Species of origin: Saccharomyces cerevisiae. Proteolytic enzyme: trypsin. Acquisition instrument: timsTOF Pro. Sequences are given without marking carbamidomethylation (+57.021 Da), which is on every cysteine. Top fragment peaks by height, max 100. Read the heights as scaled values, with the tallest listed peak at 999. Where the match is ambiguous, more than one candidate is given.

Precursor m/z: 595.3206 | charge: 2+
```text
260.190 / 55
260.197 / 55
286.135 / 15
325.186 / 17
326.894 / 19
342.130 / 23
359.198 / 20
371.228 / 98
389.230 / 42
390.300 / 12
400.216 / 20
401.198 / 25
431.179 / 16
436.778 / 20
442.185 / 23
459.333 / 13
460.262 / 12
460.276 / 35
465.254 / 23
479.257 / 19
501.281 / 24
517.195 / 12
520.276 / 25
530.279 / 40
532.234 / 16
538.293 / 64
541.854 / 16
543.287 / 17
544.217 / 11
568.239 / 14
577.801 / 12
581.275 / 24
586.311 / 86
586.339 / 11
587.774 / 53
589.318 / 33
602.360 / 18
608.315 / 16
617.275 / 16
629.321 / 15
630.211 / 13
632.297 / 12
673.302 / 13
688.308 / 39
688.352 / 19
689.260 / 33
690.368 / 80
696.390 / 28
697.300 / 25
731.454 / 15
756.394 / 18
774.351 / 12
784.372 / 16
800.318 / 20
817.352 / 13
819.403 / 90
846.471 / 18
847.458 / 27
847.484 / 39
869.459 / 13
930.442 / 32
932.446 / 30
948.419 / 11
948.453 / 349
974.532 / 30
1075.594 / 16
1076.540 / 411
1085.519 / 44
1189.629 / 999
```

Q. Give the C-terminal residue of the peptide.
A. K = lysine.

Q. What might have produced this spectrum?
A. LKEETEAELK
Estimated confidence: confident, 99%
Other possibilities: none

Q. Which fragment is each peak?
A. 260.197 [y2 +LK], 460.276 [y4 +AE], 589.318 [y5 +E], 690.368 [y6 +T], 819.403 [y7 +E], 948.453 [y8 +E], 1076.540 [y9 +K], 371.228 [b3 +LKE], 401.198 [b7++], 930.442 [b8 +E], 784.372 [b7-NH3], 586.311 [parent-H2O++], 1189.629 [parent], 431.179 [ETEA internal]

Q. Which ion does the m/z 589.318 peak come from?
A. m/z 589.318 is due to y5, that is, the last 5 residues (EAELK), charge 1+.

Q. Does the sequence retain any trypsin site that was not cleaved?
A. Missed sites: 1, after K2.

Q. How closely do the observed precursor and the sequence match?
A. The mass error is +2.4 ppm, as the calculated m/z is 595.3192.

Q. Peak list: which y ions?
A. y2, y4, y5, y6, y7, y8 and y9.